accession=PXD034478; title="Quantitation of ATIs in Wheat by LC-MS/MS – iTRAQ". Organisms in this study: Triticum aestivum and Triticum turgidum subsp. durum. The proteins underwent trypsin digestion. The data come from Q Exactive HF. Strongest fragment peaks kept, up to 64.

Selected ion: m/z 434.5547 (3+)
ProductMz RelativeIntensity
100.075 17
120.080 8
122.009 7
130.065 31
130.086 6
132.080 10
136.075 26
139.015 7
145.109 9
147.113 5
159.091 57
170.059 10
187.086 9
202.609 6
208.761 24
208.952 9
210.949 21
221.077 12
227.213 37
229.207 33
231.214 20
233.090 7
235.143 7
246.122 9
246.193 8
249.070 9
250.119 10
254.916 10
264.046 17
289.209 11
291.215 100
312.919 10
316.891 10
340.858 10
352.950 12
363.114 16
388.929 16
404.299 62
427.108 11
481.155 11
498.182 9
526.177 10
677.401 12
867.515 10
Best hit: VC[+45.9877]NYVSWIK[+144.1021] 99%
Mods: methylthio (MMTS) blocking on C2 and an iTRAQ 4-plex tag on K9 | Molecular formula: C57[13C]3H92N13[15N]O14S2 | Precursor mass error: -0.5 ppm | Intensity explained: 47% | Bond coverage: 6 of 8 | Protein: Serine protease 1 (PRSS1, P00760) | Organism: Bos taurus | Precursor neutral mass: 1300.642 Da | Order not fixed by the main ion series: V1-C2, S6-W7
Fragment annotation: y1 291.215, y2 404.299, W immonium 159.091, Y immonium 136.075, int(C[+45.9877]N) 264.046, b3 363.114, a2 221.077, y4 677.401, int(C[+45.9877]NY) 427.108, b4 526.177, b2 249.070, intact tag 145.109, a4 498.182